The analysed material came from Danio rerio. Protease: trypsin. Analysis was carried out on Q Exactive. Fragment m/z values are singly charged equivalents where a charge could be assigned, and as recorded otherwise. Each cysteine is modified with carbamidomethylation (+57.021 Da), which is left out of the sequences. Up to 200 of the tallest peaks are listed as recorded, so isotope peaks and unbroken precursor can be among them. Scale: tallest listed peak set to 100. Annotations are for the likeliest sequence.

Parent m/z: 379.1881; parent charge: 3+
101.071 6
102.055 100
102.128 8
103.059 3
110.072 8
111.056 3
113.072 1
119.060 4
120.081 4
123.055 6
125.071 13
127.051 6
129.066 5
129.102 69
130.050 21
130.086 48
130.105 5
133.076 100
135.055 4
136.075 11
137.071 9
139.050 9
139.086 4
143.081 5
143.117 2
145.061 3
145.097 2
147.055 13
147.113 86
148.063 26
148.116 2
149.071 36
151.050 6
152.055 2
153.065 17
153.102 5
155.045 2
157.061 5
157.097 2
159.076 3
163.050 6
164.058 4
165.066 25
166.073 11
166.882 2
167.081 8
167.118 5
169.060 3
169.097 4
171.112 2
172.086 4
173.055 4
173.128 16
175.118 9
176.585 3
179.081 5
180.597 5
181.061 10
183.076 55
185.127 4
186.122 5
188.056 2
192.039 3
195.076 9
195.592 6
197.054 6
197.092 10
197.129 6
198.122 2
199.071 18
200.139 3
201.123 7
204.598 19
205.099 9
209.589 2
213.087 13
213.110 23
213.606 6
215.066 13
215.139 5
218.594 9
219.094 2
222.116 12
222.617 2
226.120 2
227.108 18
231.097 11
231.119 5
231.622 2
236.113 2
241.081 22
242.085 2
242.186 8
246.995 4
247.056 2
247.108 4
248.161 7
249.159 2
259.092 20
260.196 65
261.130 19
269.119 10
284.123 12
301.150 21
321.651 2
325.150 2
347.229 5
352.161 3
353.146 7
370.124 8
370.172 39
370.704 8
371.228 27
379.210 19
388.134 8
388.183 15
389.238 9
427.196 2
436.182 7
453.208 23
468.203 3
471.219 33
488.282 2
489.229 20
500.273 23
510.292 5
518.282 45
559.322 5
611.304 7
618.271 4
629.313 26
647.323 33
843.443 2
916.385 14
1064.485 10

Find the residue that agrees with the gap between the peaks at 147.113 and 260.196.
A difference of 113.083 is observed; it matches leucine or isoleucine (L/I), residue mass 113.084.

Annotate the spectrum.
102.06  imm(E)
147.11  y1
129.10  y1-H2O
260.20  y2
130.09  y1-NH3
518.28  y4
370.17  b4-H2O
471.22  b5-H2O
647.32  y5
371.23  y3-H2O
629.31  y5-H2O
500.27  y4-H2O
301.15  b3
489.23  b5
388.18  b4
284.12  b3-NH3
389.24  y3
370.12  EEE-H2O internal
388.13  EEE internal
242.19  y2-H2O
130.11  y1-H2O isotope
186.12  b2
169.10  b2-NH3
618.27  b6
103.06  imm(E) isotope
236.11  b5-H2O^2+
148.12  y1 isotope

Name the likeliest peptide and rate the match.
KGDSTEEELK
Assignment confidence: 99%

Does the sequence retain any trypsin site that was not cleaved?
The number of missed sites is 1: after K1.

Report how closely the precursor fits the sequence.
Expected m/z 379.1874; deviation +1.8 ppm.

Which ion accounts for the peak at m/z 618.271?
The peak at m/z 618.271 comes from b6, that is, the first 6 residues (KGDSTE), charge 1+.

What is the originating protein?
Large ribosomal subunit protein eL13 (rpl13, Q90Z10), residues 136 to 145.